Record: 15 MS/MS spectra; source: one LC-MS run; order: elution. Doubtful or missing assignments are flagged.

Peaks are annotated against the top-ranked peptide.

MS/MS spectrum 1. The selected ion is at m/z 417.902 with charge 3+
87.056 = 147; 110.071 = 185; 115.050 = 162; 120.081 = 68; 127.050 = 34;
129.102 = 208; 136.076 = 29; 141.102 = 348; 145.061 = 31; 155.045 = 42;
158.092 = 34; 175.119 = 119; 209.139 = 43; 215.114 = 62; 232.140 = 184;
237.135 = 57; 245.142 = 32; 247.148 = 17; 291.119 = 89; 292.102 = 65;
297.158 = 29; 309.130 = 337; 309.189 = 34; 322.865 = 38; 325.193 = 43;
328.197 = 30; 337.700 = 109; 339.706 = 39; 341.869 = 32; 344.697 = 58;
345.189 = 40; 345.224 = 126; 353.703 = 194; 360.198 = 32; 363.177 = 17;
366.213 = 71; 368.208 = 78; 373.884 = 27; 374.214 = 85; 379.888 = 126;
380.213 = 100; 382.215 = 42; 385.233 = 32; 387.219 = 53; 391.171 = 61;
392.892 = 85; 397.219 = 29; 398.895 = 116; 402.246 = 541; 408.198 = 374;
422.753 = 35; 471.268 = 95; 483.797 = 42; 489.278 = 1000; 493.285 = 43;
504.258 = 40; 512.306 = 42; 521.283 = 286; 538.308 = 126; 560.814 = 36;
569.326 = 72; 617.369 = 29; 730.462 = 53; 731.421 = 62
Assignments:
ion	m/z
y1 +R	175.119
y2 +G	232.140
y3 +L	345.224
y4 +G	402.246
y5 +S	489.278
y5^2+	245.142
y6 +K[GG]	731.421
y6^2+	366.213
y7^2+ +L	422.753
y10^3+ +NHV	398.895
b3 +GNH	309.130
b4 +V	408.198
b5 +L	521.283
b6^2+ +K[GG]	382.215
y1-NH3	158.092
y2-NH3	215.114
y3-NH3	328.197
y5-H2O	471.268
b2-NH3	155.045
b3-H2O	291.119
b3-NH3	292.102
b4-NH3	391.171
b5-NH3	504.258
a5	493.285
internal-SG-H2O	127.050
internal-SG	145.061
internal-HV-CO	209.139
internal-HV	237.135
imm(N)	87.056
imm(H)	110.071
Peptide matches:
- GNHVLK[GG]SGLGR - 0.99
Elemental formula: C52H90N20O16 | Calculated monoisotopic mass: 1250.6844 Da | Specificity: one end was not made by the enzyme

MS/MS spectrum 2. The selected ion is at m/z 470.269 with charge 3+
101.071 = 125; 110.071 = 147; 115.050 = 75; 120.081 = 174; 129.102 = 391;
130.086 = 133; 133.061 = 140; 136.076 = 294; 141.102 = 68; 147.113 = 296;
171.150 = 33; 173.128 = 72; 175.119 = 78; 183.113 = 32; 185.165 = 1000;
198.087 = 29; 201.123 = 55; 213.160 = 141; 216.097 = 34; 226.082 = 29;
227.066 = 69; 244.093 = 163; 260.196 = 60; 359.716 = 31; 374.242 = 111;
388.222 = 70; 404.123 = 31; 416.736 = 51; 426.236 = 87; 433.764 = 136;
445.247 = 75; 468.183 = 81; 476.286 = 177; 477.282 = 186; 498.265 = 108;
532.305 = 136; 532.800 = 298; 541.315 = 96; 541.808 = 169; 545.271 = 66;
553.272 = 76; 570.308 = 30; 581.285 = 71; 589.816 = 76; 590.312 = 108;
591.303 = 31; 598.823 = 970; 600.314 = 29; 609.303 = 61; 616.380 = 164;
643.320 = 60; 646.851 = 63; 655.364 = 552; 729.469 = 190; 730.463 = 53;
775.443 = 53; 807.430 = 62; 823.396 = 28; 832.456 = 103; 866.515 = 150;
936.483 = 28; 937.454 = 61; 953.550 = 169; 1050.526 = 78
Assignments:
ion	m/z
y1 +K	147.113
y2 +L	260.196
y3 +N	374.242
y4 +K[GG]	616.380
y5 +L	729.469
y6 +H	866.515
y6^2+	433.764
y7 +S	953.550
y7^2+	477.282
y8^2+ +Q	541.315
y9^2+ +N[Deamidated]	598.823
y10^2+ +I	655.364
b2 +VI	213.160
y1-H2O	129.102
y1-NH3	130.086
y8-H2O^2+	532.305
y8-NH3^2+	532.800
y9-H2O^2+	589.816
y9-NH3^2+	590.312
y10-NH3^2+	646.851
a2	185.165
internal-QS-H2O	198.087
internal-QS	216.097
internal-N[Deamidated]Q	244.093
internal-N[Deamidated]QSH	468.183
imm(Q)	101.071
imm(H)	110.071
Peptide matches:
- VIN[Deamidated]QSHLK[GG]NLK - 0.80
- VINQ[Deamidated]SHLK[GG]NLK - 0.10

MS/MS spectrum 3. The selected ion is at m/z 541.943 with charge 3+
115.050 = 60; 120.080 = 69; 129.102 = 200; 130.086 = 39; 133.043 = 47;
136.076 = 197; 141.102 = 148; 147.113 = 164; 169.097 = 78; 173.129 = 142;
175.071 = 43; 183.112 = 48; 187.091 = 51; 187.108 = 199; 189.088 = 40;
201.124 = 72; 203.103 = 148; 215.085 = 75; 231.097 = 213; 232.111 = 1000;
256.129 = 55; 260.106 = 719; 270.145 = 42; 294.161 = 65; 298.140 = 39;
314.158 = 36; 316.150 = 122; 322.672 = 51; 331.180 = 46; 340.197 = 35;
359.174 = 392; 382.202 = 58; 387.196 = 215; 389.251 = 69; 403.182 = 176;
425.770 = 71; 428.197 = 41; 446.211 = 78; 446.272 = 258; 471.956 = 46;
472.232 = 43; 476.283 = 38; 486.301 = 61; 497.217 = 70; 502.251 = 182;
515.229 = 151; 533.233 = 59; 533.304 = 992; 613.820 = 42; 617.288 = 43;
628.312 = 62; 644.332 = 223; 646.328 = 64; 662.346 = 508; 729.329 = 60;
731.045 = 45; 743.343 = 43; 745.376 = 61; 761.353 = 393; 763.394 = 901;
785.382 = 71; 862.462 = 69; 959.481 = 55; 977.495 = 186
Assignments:
ion	m/z
y1 +K	147.113
y2 +K[GG]	389.251
y3 +G	446.272
y4 +S	533.304
y5 +E	662.346
y6 +T	763.394
y6^2+	382.202
y7 +V	862.462
y8 +D	977.495
b2 +C[Carbamidomethyl]V	260.106
b3 +V	359.174
b4 +S	446.211
b5 +S	533.233
b6 +L	646.328
b7 +D	761.353
y1-H2O	129.102
y1-NH3	130.086
y5-H2O	644.332
y5-H2O^2+	322.672
y6-H2O	745.376
y8-H2O	959.481
b4-H2O	428.197
b5-H2O	515.229
b6-H2O	628.312
b7-H2O	743.343
a1	133.043
a2	232.111
a3	331.180
internal-VS-H2O	169.097
internal-SL-CO	173.129
internal-SS	175.071
internal-SL-H2O	183.112
internal-VS	187.108
internal-SL	201.124
internal-TE-CO	203.103
internal-TE	231.097
internal-SLD-H2O	298.140
internal-SLD	316.150
internal-SGK[GG]	387.196
internal-SSLD	403.182
Peptide matches:
- C[Carbamidomethyl]VVSSLDVTESGK[GG]K isolated at M+1 - 0.99
Elemental formula: C66H115N19O26S | Calculated monoisotopic mass: 1621.7981 Da

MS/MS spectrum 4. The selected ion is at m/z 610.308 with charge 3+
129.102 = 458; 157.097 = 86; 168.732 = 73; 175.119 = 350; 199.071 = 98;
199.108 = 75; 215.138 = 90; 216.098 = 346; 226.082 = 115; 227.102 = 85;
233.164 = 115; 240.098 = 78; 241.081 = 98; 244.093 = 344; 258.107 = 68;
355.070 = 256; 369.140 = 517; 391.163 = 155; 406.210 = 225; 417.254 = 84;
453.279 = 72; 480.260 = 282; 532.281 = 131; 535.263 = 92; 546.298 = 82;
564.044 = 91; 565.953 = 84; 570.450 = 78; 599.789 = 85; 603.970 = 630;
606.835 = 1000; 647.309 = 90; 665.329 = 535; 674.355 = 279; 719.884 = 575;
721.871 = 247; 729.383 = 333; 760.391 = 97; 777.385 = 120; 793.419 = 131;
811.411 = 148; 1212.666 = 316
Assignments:
ion	m/z
y1 +R	175.119
y2 +K[GG]	417.254
y3 +E	546.298
y4 +Q	674.355
y5 +H	811.411
y5^2+	406.210
y9^2+	665.329
y10^2+ +L	721.871
b2 +QE	258.107
y7-H2O^2+	535.263
y8-H2O^2+	599.789
y11-NH3^2+	777.385
b2-H2O	240.098
b2-NH3	241.081
b3-NH3	369.140
parent-H2O^3+	603.970
Peptide matches:
- QEQLLEEFHQEK[GG]R isolated at M+1 - 0.99
Elemental formula: C78H122N24O27 | Calculated monoisotopic mass: 1826.8911 Da

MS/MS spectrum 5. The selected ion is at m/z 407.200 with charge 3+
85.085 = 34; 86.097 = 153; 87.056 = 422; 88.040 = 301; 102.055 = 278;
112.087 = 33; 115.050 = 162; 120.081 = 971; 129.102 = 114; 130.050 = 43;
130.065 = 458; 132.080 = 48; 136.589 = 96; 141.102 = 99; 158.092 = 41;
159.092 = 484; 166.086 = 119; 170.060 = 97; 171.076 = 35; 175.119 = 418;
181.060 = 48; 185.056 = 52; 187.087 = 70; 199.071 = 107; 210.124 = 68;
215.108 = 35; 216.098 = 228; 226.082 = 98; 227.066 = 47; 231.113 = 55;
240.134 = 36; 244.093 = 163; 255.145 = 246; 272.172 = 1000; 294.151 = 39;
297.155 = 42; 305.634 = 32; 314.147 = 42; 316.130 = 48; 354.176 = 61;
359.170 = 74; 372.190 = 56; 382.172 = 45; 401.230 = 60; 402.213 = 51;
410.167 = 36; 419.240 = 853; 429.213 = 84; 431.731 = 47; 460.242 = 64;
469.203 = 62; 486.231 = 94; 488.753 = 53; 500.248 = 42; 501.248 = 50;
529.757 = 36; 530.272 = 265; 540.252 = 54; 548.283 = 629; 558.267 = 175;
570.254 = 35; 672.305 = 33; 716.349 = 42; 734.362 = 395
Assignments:
ion	m/z
y1 +R	175.119
y2 +P	272.172
y2^2+	136.589
y3 +F	419.240
y3^2+	210.124
y4 +E	548.283
y5 +W	734.362
y6^2+ +K[GG]	488.753
b2 +NE	244.093
b3 +K[GG]	486.231
b4 +W	672.305
y1-NH3	158.092
y2-NH3	255.145
y3-H2O	401.230
y3-NH3	402.213
y4-H2O	530.272
y5-H2O	716.349
y5-NH3^2+	359.170
b2-H2O	226.082
b2-NH3	227.066
b3-NH3	469.203
a1	87.056
a2	216.098
internal-WE	316.130
internal-EK[GG]-H2O	354.176
internal-EK[GG]	372.190
internal-EK[GG]W	558.267
imm(E)	102.055
imm(R-NH3)	112.087
imm(F)	120.081
imm(W)	159.092
Peptide matches:
- NEK[GG]WEFPR - 0.99
Elemental formula: C55H78N16O16 | Calculated monoisotopic mass: 1218.5782 Da | Specificity: one end was not made by the enzyme

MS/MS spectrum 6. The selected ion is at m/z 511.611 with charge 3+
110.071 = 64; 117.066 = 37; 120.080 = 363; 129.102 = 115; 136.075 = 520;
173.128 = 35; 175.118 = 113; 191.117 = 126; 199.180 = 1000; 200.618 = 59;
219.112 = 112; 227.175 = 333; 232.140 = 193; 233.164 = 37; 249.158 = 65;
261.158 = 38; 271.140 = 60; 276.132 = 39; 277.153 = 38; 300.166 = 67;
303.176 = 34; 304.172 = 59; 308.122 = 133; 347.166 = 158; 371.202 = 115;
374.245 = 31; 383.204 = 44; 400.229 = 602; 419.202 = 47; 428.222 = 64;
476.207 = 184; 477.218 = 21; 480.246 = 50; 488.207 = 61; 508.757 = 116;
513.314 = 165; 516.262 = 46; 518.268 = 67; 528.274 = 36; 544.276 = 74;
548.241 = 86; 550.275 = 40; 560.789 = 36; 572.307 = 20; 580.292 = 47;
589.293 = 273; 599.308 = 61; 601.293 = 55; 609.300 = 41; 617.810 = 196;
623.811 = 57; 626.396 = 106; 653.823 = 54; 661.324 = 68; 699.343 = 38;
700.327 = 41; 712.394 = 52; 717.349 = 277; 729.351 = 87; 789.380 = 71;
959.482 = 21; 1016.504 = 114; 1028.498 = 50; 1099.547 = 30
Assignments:
ion	m/z
y1 +R	175.118
y2 +Q	303.176
y3 +P	400.229
y3^2+	200.618
y4 +L	513.314
y5 +L	626.396
b3 +SGY	308.122
y3-NH3	383.204
a2	117.066
internal-GDK[GG]L	528.274
imm(Y)	136.075
Peptide matches:
- SGYLAGDK[GG]LLPQR isolated at M+1 - 0.99
Elemental formula: C67H110N20O21 | Calculated monoisotopic mass: 1530.8154 Da

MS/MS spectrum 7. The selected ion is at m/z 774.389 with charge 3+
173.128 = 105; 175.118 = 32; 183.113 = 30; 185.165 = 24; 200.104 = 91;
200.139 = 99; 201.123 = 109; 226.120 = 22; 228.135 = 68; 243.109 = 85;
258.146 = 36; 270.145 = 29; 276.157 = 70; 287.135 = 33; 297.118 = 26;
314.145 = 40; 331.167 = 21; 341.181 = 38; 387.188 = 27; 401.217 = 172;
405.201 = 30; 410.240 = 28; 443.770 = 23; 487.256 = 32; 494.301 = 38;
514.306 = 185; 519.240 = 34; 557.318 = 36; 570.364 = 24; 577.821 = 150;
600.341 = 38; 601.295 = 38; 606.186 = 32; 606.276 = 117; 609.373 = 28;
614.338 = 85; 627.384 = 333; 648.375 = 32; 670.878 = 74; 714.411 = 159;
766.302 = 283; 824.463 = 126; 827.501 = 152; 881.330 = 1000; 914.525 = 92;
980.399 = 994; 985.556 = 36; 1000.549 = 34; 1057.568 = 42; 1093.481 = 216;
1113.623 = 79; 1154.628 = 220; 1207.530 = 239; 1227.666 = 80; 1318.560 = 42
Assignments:
ion	m/z
y2 +EK	276.157
y3 +E	405.201
y4 +N	519.240
y5 +S	606.276
y6 +C[Carbamidomethyl]	766.302
y7 +D	881.330
y8 +V	980.399
y9 +L	1093.481
y10 +N	1207.530
b3 +TGK[GG]	401.217
b4 +L	514.306
b5 +I	627.384
b6 +S	714.411
b7 +L	827.501
b8 +S	914.525
b9 +A	985.556
b10 +Q	1113.623
b10^2+	557.318
b11 +N	1227.666
b11^2+	614.338
b12^2+ +L	670.878
y2-H2O	258.146
y3-H2O	387.188
y11-NH3	1318.560
b5-H2O	609.373
internal-IS-CO	173.128
internal-IS-H2O	183.113
internal-AQ	200.104
internal-NL-CO	200.139
internal-IS	201.123
internal-NL	228.135
internal-QN	243.109
internal-SAQ	287.135
internal-AQN	314.145
Peptide matches:
- TGK[GG]LISLSAQNLVDC[Carbamidomethyl]SNEEK isolated at M+1 - 0.99
Elemental formula: C95H162N28O37S | Calculated monoisotopic mass: 2319.1376 Da

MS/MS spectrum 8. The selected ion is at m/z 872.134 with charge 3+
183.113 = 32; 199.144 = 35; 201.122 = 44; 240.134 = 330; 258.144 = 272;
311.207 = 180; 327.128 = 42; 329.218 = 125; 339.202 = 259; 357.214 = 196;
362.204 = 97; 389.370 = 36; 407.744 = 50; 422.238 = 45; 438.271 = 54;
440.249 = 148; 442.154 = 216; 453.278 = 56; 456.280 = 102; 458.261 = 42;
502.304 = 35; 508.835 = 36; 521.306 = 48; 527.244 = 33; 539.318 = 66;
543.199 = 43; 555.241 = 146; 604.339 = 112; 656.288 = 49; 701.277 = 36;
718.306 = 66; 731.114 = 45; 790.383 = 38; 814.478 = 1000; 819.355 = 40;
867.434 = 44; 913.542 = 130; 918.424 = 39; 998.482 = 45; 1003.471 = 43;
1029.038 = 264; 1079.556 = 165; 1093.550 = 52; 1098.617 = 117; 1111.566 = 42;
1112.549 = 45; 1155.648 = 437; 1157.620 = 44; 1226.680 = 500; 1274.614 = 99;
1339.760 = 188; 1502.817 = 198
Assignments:
ion	m/z
y3 +NTK	362.204
y4 +K[GG]	604.339
y6 +PL	814.478
y6^2+	407.744
y7 +V	913.542
y8^2+ +Q	521.306
y9 +G	1098.617
y10 +G	1155.648
y11 +A	1226.680
y12 +I	1339.760
y13 +Y	1502.817
y18^2+	1029.038
y19^2+ +T	1079.556
b3 +VGT	258.144
b4 +V	357.214
b5 +V	456.280
b10	998.482
b11 +I	1111.566
b12 +Y	1274.614
b3-H2O	240.134
b4-H2O	339.202
b5-H2O	438.271
b6-H2O	539.318
b11-H2O	1093.550
a4	329.218
internal-TV-H2O	183.113
internal-VV	199.144
internal-TV	201.122
internal-PDN	327.128
internal-PDND	442.154
internal-PLK[GG]	453.278
internal-PDNDI	555.241
internal-PDNDIY	718.306
Peptide matches:
- VGTVVTPDNDIYIAGGQVPLK[GG]NTK isolated at M+1 - 0.99
Elemental formula: C115H189N31O38 | Calculated monoisotopic mass: 2612.3810 Da

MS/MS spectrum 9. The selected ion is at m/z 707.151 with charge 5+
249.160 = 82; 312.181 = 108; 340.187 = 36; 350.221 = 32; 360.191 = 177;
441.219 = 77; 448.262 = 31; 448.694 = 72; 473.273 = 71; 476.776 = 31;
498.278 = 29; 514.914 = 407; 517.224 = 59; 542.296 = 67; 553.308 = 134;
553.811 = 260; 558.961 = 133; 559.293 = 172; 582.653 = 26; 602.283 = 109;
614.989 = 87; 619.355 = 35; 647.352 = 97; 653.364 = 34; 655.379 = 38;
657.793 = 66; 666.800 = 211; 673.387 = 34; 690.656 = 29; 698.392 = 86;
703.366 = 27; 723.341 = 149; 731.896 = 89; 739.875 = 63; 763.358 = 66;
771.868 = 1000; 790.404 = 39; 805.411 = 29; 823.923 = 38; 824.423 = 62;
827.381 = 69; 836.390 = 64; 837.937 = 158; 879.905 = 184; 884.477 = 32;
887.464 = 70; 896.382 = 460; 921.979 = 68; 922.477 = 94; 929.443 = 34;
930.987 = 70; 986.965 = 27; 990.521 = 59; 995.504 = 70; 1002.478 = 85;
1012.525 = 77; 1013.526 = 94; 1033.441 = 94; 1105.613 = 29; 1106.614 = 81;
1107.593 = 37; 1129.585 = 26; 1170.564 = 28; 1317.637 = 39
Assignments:
ion	m/z
y2 +HR	312.181
y3 +E	441.219
y7	896.382
y7^2+	448.694
y8 +H	1033.441
y8^2+	517.224
y10^2+ +GL	602.283
y11^2+ +E	666.800
y12^2+ +I	723.341
y13^2+ +P	771.868
y13^3+	514.914
y14^2+ +E	836.390
y15^2+ +S	879.905
y16^2+ +V	929.443
y17^2+ +D	986.965
y18^3+ +P	690.656
b3 +PVY	360.191
b4 +I	473.273
b6 +SL	673.387
b13^2+	731.896
b15^2+ +PD	837.937
b15^3+	558.961
b16^2+ +V	887.464
b17^2+ +S	930.987
b18^2+ +E	995.504
y11-H2O^2+	657.793
y13-NH3^2+	763.358
y14-H2O^2+	827.381
b5-H2O	542.296
b6-H2O	655.379
b17-H2O^2+	921.979
internal-EPI	340.187
internal-PIEGLH	647.352
internal-PHFLHA	703.366
b15^3+ 13C	559.293
b17-H2O^2+ 13C	922.477
Peptide matches:
- PVYISLPHFLHASPDVSEPIEGLHPNEDEHR - 0.99
Elemental formula: C159H235N43O49 | Calculated monoisotopic mass: 3530.7219 Da

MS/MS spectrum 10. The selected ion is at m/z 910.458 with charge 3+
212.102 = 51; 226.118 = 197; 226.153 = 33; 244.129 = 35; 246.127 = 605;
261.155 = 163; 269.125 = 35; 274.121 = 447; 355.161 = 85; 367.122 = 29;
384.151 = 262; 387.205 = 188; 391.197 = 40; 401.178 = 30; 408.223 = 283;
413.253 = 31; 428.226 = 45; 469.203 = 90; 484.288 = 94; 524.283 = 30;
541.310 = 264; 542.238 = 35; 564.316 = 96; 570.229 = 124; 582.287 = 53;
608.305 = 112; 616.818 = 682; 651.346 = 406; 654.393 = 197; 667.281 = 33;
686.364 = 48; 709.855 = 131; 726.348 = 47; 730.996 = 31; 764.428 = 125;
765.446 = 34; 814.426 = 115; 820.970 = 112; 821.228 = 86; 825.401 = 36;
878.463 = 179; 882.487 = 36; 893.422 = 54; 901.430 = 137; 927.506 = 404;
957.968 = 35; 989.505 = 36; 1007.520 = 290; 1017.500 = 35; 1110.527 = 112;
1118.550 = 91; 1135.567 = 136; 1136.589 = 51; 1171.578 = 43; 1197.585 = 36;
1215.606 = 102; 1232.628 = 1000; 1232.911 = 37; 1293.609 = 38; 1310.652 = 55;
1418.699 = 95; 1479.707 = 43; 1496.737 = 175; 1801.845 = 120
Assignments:
ion	m/z
y2 +NK	261.155
y3 +F	408.223
y5 +GV	564.316
y6 +S	651.346
y7 +I	764.428
y8 +N	878.463
y9 +E	1007.520
y10 +Q	1135.567
y11 +P	1232.628
y11^2+	616.818
y12 +W	1418.699
y12^2+	709.855
y16	1801.845
y16^2+	901.430
y17^2+ +L	957.968
y20^2+ +GK[GG]Q	1171.578
b2 +C[Carbamidomethyl]L	274.121
b3 +L	387.205
b5 +GK[GG]	686.364
b6 +Q	814.426
b7 +L	927.506
b11	1310.652
b12 +W	1496.737
y2-NH3	244.129
y3-NH3	391.197
y9-H2O	989.505
y10-NH3	1118.550
y11-NH3	1215.606
y11-NH3^2+	608.305
b11-NH3	1293.609
b12-NH3	1479.707
a2	246.127
internal-PN	212.102
internal-PQ	226.118
internal-PNG	269.125
internal-PQE	355.161
internal-PNGD	384.151
internal-LGK[GG]	413.253
internal-GK[GG]Q	428.226
internal-PQEN	469.203
internal-K[GG]QL	484.288
internal-LGK[GG]Q	541.310
internal-PNGDW	570.229
internal-PQENI	582.287
internal-PNGDWP	667.281
Peptide matches:
- C[Carbamidomethyl]LLGK[GG]QLPNGDWPQENISGVFNK isolated at M+1 - 0.99
Elemental formula: C120H186N34O37S | Calculated monoisotopic mass: 2727.3439 Da

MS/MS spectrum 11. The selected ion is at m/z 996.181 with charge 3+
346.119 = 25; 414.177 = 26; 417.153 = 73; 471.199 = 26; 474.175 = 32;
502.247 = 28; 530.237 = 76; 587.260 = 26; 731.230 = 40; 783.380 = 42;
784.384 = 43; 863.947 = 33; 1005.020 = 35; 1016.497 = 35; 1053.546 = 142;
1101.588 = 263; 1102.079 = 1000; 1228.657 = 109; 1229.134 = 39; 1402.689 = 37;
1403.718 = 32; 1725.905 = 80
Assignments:
ion	m/z
y10	1016.497
y13 +GSK[GG]	1402.689
y16 +PLL	1725.905
y19^2+ +PGQ[Deamidated]	1005.020
y20^2+ +P	1053.546
y21^2+ +P	1102.079
y24^2+ +GPV	1228.657
b4	346.119
b5 +A	417.153
b6 +L	530.237
b7 +G	587.260
b9 +PV	783.380
a6	502.247
b9 13C	784.384
Peptide matches:
- GC[Carbamidomethyl]GAALGPVPPPGQ[Deamidated]PLLGSK[GG]AEEALEAAGR isolated at M+1 - 0.80
- GC[Carbamidomethyl]GAALGPVPPPGQPLLGSK[GG]AEEALEAAGR isolated at M+2 - 0.10
Either deamidation, or the instrument picked a heavier isotope.

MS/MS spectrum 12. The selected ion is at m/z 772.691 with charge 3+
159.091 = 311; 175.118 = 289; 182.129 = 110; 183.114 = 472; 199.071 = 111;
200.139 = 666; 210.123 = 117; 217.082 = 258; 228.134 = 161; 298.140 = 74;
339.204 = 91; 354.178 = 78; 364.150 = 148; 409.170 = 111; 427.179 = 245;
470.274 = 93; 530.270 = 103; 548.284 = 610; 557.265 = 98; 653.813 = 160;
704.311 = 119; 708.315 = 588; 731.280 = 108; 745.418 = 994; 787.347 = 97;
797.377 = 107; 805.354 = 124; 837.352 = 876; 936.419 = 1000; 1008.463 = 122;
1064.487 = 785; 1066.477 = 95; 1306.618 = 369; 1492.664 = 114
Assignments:
ion	m/z
y1 +R	175.118
y4 +PFE	548.284
y5 +C[Carbamidomethyl]	708.315
y6 +E	837.352
y7 +V	936.419
y8 +Q	1064.487
y9 +K[GG]	1306.618
y9^2+	653.813
y11^2+ +TW	797.377
b2 +QV	228.134
y4-H2O	530.270
b2-H2O	210.123
b3-NH3	298.140
b4-NH3	427.179
b6-H2O	704.311
b7-H2O	805.354
a2	200.139
internal-SE-H2O	199.071
internal-SE	217.082
internal-SEF	364.150
internal-K[GG]QV	470.274
imm(W)	159.091
Peptide matches:
- QVSEFMTWK[GG]QVEC[Carbamidomethyl]PFER isolated at M+1 - 0.99
Elemental formula: C102H151N27O31S2 | Calculated monoisotopic mass: 2314.0511 Da

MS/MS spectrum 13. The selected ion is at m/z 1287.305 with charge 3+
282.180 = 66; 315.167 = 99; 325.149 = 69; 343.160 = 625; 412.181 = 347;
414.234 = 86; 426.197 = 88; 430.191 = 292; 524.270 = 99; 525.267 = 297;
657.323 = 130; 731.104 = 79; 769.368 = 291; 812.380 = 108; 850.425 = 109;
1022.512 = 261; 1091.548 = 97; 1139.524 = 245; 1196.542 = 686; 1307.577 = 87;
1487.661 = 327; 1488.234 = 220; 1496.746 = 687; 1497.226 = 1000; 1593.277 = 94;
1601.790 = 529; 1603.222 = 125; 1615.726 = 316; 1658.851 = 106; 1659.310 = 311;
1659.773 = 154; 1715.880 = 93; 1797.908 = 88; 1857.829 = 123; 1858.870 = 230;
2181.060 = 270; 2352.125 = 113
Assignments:
ion	m/z
y4	524.270
y7 +SSA	769.368
y11	1139.524
y12 +G	1196.542
y14 +YQ	1487.661
y15 +Q	1615.726
y16 +K[GG]	1857.829
y19 +PLL	2181.060
y21 +GN	2352.125
y27^2+	1496.746
y29^2+ +PL	1601.790
y30^2+ +N	1658.851
b3 +NEV	343.160
b4 +S	430.191
b6 +LN	657.323
b27^2+	1488.234
y13-NH3	1307.577
y29-NH3^2+	1593.277
b3-H2O	325.149
b4-H2O	412.181
b5-H2O	525.267
b8-NH3	850.425
b31-H2O^2+	1659.310
a3	315.167
internal-PLA	282.180
internal-VSLN	414.234
Peptide matches:
- NEVSLNPLPLATEEGNPLLK[GG]QYQGPTGDSSATFEK isolated at M+1 - 0.90
Elemental formula: C168H264N44O60 | Calculated monoisotopic mass: 3857.8959 Da

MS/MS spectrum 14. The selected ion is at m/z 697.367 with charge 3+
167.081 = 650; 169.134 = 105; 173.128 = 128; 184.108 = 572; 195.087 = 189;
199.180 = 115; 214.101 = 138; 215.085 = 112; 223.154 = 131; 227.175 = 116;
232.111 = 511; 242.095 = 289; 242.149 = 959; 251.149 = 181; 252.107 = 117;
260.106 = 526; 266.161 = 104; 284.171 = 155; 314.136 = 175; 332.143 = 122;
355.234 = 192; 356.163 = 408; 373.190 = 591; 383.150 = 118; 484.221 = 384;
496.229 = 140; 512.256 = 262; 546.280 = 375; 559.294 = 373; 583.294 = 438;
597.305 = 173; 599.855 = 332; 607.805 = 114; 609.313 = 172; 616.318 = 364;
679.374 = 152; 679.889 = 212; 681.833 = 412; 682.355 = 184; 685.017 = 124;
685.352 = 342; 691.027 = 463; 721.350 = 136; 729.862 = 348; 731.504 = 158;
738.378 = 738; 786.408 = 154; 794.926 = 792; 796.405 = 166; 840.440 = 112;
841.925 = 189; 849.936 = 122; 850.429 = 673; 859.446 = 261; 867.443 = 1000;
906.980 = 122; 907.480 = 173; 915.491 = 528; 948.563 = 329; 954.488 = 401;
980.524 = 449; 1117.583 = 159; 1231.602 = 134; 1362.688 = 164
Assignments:
ion	m/z
y2 +HK	284.171
y4 +NN	512.256
y5 +A	583.294
y6 +V	682.355
y7 +N	796.405
y8 +A	867.443
y9 +L	980.524
y10 +H	1117.583
y10^2+	559.294
y11^2+ +N	616.318
y12^2+ +M	681.833
y13^2+ +L	738.378
y14^2+ +L	794.926
y16^2+ +LQ	915.491
b2 +QM	260.106
b3 +L	373.190
y2-H2O	266.161
y11-NH3^2+	607.805
y13-NH3^2+	729.862
y14-NH3^2+	786.408
y16-NH3^2+	906.980
b2-H2O	242.095
b3-NH3	356.163
b4-NH3	484.221
b5-NH3	597.305
b7-H2O	840.440
b8-H2O	954.488
b9-H2O^2+	546.280
a2	232.111
parent-H2O^3+	691.027
internal-LL-CO	199.180
internal-HL-CO	223.154
internal-LL	227.175
internal-LQ	242.149
internal-HL	251.149
internal-NH	252.107
internal-LQL	355.234
internal-MNH	383.150
internal-LMNH	496.229
y16-NH3^2+ 13C	907.480
Peptide matches:
- QMLQLLMNHLANVANNHK isolated at M+1 - 0.99
Elemental formula: C89H149N29O25S2 | Calculated monoisotopic mass: 2088.0721 Da

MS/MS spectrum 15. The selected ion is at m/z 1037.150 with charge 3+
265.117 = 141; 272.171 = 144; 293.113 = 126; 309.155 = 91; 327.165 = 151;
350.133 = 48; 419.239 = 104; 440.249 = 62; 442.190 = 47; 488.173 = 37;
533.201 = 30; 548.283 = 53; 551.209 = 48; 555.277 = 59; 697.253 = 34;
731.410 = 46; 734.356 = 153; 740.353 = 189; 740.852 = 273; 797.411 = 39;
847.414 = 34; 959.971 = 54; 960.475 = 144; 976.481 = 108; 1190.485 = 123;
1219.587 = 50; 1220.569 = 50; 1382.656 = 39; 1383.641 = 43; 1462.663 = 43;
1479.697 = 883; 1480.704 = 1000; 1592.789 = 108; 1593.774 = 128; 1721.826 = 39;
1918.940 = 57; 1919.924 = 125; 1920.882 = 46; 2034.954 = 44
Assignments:
ion	m/z
y2 +PR	272.171
y3 +F	419.239
y4 +E	548.283
y5 +W	734.356
y8 +NEK[GG]	1219.587
y9 +Y	1382.656
y10 +P	1479.697
y10^2+	740.353
y11 +L	1592.789
y14 +PTQ	1918.940
y14^2+	959.971
b2 +YE	293.113
b3 +G	350.133
b5 +NS	551.209
b10	1190.485
y10-NH3	1462.663
b5-H2O	533.201
b6-NH3	697.253
a2	265.117
internal-PTQ-H2O	309.155
internal-PTQ	327.165
internal-PTQL	440.249
internal-DPTQ	442.190
y10^2+ 13C	740.852
y14^2+ 13C	960.475
y10 13C	1480.704
Peptide matches:
- YEGNSYTFIDPTQLPYNEK[GG]WEFPR isolated at M+1 - 0.90
- YEGNSYTFIDPTQ[Deamidated]LPYNEK[GG]WEFPR - 0.05
Either deamidation, or the instrument picked a heavier isotope.
Elemental formula: C144H198N34O44 | Calculated monoisotopic mass: 3107.4301 Da

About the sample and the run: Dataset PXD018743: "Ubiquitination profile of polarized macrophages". Species: Mus musculus. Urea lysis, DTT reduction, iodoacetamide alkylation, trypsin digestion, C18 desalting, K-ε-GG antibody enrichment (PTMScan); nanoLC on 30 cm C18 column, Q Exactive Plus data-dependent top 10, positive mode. Cleavage enzyme: trypsin. Fragment ions were generated by HCD.